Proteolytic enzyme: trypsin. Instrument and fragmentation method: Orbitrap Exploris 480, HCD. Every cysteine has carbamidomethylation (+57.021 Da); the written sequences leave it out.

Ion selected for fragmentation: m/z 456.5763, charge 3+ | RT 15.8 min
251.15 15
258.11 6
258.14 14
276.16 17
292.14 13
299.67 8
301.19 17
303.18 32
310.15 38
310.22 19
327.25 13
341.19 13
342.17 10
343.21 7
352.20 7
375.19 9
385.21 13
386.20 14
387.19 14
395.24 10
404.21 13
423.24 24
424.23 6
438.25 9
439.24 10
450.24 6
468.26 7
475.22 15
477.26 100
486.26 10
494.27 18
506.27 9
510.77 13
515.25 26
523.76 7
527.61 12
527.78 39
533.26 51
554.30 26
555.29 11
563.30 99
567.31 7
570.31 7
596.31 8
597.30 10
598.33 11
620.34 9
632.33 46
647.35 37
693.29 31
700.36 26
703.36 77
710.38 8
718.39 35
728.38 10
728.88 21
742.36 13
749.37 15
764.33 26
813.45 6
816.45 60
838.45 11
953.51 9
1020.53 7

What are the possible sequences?
ELATHLAVEQEK
Certainty: 99%
Not ruled out: -

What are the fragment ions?
HL internal at 251.15, y2-18 at 258.14, y2 at 276.16, ATH-18 internal at 292.14, ATH internal at 310.15, THL internal at 352.20, y3-18 at 386.20, y3-17 at 387.19, y3 at 404.21, LATH internal at 423.24, y8^2 at 477.26, y4-18 at 515.25, y9^2 at 527.78, y4 at 533.26, y10-18^2 at 554.30, y10^2 at 563.30, y5 at 632.33, b6-18 at 647.35, y6 at 703.36, b7-18 at 718.39, y7 at 816.45, y8 at 953.51